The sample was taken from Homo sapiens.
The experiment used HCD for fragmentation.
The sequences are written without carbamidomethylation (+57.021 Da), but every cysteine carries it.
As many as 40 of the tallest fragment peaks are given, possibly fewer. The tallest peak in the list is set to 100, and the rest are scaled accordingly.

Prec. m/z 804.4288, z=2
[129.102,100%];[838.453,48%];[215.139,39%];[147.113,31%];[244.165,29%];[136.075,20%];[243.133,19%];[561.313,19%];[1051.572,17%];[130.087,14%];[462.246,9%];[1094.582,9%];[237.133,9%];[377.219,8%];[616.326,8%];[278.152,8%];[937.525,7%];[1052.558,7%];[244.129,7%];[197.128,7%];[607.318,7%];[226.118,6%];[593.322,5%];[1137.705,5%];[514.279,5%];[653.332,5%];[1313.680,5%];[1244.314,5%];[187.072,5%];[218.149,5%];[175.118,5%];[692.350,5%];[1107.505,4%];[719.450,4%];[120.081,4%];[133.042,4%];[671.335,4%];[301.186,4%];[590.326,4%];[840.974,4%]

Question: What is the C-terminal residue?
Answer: The residue is lysine (K).

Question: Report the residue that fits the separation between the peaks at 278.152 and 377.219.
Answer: Here the gap is 99.067, a match for valine (V) with its residue mass of 99.068.

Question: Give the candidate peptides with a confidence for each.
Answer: ELADKNVPNLHVMK
Assignment confidence: confident, 99%

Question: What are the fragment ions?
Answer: 129.102 -> y1-H2O, 130.087 -> y1-NH3, 147.113 -> y1, 187.072 -> internal AD, 197.128 -> internal VP, 215.139 -> a2, 237.133 -> internal HV, 243.133 -> b2, 244.129 -> internal DK, 278.152 -> y2, 377.219 -> y3, 462.246 -> internal PNLH, 514.279 -> y4, 561.313 -> internal PNLHV, 607.318 -> b11-H2O^2+, 616.326 -> b11^2+, 653.332 -> b6-H2O, 671.335 -> b6, 692.350 -> internal PNLHVM, 838.453 -> y7, 937.525 -> y8, 1051.572 -> y9, 1094.582 -> b10, 1313.680 -> b12-NH3

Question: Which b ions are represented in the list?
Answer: b2, b6, b10 and b11.

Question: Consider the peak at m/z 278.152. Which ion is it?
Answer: You are looking at y2 at m/z 278.152, which corresponds to the last 2 residues (MK), charge 1+.